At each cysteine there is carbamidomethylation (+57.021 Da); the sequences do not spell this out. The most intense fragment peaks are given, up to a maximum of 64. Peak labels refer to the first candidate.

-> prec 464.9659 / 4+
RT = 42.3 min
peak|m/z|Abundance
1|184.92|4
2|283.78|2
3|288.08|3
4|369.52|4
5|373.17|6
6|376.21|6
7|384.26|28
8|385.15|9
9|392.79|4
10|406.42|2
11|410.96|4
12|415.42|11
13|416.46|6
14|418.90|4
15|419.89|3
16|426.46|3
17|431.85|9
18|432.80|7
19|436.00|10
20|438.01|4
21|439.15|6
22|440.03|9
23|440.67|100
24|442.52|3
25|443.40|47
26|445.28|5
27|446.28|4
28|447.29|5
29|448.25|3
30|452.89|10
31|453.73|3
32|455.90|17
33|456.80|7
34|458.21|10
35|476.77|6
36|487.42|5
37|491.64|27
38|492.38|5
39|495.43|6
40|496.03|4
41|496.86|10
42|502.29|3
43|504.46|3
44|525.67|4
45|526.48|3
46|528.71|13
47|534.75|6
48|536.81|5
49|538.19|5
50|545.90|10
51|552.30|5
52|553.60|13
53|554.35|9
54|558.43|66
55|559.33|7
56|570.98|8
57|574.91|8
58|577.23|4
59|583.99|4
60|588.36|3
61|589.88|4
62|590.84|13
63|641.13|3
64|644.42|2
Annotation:
  373.17 y(3)
  384.26 y(6)^2
  440.67 prec-H3PO4^4
  491.64 y(12)^3
  496.86 b(10)-H3PO4^2 or y(8)-NH3^2
  545.90 b(10)^2
  553.60 y(9)^2
  558.43 y(14)^3
  590.84 y(15)^3
Suggested sequence: SPAEAKS(ph)PIEVKS(ph)PEK
P(correct): 0.90
Alternatives: S(ph)PAEAKSPIEVKS(ph)PEK (0.05)
Same sequence; the site is what is uncertain.
Modifications: phosphorylation on S7 and phosphorylation on S13; Formula: C74H127N19O32P2; Calculated monoisotopic mass: 1855.8370 Da; Error: -1.3 ppm; Explained intensity: 44%; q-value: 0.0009; Protein: Neurofilament heavy polypeptide (Nefh, P19246); Location: 757-772; Protein's organism: Mus musculus; Order not shown by the fragments: A3-E4, A5-S7, P8-E10, V11-S13, P14-K16

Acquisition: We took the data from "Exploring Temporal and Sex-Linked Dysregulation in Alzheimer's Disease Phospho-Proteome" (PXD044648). The sample material stems from Mus musculus. Conditions of this sample: material: hippocampus; time: 9 months of age; extract: TiO2-enriched phosphopeptides. The protease used was trypsin. Instrument and fragmentation method: LTQ Orbitrap Elite, CID. Fragment m/z values are accurate only to about 0.5.